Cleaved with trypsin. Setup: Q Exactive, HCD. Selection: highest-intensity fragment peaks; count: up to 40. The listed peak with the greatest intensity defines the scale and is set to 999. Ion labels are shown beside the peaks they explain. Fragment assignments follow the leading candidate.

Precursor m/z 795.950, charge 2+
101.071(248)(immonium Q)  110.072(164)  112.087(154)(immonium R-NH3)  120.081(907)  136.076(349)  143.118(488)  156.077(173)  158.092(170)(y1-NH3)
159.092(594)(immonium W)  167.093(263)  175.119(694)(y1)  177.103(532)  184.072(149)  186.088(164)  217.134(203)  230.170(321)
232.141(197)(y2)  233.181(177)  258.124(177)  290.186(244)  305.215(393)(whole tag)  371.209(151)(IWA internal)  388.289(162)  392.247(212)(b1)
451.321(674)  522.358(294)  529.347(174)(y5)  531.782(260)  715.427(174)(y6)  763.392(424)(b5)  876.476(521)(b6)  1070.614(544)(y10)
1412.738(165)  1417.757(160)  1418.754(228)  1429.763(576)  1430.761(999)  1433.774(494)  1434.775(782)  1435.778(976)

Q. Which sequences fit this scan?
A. {"(tmtpro)-SEGQGIWALLGR": "firm"}

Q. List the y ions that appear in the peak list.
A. y1, y2, y5, y6 and y10.

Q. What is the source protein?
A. PHD finger protein 14 (PHF14, O94880), residues 677 to 688.